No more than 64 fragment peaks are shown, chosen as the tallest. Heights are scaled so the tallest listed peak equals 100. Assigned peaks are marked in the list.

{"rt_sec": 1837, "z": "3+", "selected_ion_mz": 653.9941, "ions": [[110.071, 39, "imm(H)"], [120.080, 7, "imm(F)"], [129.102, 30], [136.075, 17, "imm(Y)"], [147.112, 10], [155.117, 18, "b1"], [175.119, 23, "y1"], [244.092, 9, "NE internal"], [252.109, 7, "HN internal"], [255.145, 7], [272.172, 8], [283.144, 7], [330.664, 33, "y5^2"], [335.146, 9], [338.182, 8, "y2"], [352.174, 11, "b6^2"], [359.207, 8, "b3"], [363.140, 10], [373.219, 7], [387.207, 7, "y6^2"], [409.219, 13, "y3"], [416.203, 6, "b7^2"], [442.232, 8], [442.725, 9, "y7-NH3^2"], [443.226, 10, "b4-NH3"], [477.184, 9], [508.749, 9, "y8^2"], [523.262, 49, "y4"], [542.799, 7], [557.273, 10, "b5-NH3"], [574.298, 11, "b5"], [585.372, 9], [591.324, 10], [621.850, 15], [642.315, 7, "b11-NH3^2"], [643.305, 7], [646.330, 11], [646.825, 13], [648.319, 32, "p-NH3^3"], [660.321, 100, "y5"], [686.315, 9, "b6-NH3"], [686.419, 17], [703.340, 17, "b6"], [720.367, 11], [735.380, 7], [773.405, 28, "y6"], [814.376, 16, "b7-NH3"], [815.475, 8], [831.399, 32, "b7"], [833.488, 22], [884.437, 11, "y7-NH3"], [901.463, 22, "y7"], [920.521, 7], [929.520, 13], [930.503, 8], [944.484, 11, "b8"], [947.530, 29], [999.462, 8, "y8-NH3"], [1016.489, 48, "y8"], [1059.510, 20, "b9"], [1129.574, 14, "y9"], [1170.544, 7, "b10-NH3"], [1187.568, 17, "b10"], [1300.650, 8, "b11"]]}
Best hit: (+26)-KGFTNEQIDQIHNAYR (probable, 85%) or another sequence or form (unlikely, 15%)
Modifications: an acetaldehyde adduct on the N-terminus
Calculated monoisotopic mass: 1958.9599 Da
Intensity explained: 70%
Observed mass: 1958.960 Da

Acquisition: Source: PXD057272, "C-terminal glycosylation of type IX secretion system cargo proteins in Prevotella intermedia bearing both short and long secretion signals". The material is from Prevotella intermedia ATCC 25611 = DSM 20706. The sample: strain: ATCC 25611; medium: brain-heart infusion and tryptic soy broth with hemin, vitamin K and cysteine; time: 24 h growth. Proteolysis: trypsin. The mass spectrometer was Orbitrap Fusion Lumos.